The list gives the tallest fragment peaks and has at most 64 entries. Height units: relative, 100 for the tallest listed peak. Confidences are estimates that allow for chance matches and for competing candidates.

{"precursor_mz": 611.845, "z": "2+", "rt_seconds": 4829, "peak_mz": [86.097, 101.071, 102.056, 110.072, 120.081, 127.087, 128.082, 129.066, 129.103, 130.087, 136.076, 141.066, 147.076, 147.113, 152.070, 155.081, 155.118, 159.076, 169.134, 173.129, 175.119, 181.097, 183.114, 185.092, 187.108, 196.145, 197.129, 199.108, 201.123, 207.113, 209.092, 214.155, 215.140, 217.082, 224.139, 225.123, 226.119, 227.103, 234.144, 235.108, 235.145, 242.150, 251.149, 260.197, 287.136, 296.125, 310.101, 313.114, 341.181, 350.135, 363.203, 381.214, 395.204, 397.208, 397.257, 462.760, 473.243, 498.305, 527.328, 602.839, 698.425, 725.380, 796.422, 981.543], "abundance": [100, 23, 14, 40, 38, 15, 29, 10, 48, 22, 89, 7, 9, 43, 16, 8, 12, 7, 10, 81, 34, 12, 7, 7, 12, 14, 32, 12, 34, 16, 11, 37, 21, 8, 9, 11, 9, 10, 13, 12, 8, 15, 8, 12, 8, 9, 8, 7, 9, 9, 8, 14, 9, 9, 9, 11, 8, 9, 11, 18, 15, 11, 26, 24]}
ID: QLGPESLTHLK, 99%
Modified residues: none | Chemical formula: C54H91N15O17 | Share of listed intensity explained: 40% | Bond coverage: 7 of 10 | Order not shown by the fragments: Q1-L2, P4-E5, S6-L7
Marked peaks: {"immonium L/I": 86.097, "a1": 101.071, "immonium E": 102.056, "immonium H": 110.072, "y1-H2O": 129.103, "y1-NH3": 130.087, "y1": 147.113, "a2": 214.155, "b2-H2O": 224.139, "b2-NH3": 225.123, "b2": 242.150, "y2": 260.197, "int(LGPE)": 397.208, "y3": 397.257, "y8 2+": 462.760, "b9-H2O 2+": 473.243, "y4": 498.305, "precursor-H2O 2+": 602.839, "y6": 698.425, "b7": 725.380, "y9": 981.543}

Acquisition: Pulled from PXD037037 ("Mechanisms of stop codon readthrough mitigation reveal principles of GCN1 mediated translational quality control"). Species listed for the study: Caenorhabditis elegans and Homo sapiens. The protease here was trypsin. Tandem mass spectra were obtained on Q Exactive HF by means of HCD fragmentation.